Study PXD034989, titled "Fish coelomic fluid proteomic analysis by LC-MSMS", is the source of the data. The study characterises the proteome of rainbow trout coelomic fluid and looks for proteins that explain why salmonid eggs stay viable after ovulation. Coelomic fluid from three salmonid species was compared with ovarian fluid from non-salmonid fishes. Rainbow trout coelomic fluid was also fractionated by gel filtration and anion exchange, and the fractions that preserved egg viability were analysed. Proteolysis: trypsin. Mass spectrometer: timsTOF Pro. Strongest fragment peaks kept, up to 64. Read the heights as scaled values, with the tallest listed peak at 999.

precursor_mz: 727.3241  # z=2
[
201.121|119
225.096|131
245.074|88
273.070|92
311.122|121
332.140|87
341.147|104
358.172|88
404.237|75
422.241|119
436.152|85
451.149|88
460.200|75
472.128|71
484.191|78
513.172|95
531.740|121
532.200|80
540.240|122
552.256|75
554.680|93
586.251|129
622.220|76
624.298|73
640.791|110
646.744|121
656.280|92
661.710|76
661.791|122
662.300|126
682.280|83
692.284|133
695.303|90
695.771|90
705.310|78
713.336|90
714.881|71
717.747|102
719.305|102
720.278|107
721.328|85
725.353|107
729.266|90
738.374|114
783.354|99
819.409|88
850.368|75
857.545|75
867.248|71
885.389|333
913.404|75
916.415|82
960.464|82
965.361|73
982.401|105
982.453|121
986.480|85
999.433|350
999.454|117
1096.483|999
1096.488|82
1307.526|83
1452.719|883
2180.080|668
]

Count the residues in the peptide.
Peptide length = 13 residues.

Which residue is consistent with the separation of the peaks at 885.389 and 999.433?
A residue mass of 114.043, that of asparagine (N), matches the observed gap of 114.044.

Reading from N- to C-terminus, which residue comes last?
K, that is, lysine.

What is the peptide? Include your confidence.
#1 EDLPNSSSSDQFK: secure

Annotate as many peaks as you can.
y9 at 999.433; y8 at 885.389; y10-NH3++ at 540.240; y3 at 422.241; y9-NH3 at 982.401; b6 at 656.280; b2 at 245.074; b12 at 1307.526; y10 at 1096.488; y5 at 624.298

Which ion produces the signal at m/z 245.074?
The peak at m/z 245.074 comes from b2, that is, the first 2 residues (ED), charge 1+.

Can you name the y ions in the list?
y3, y5, y8, y9 and y10.

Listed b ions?
b2, b6 and b12.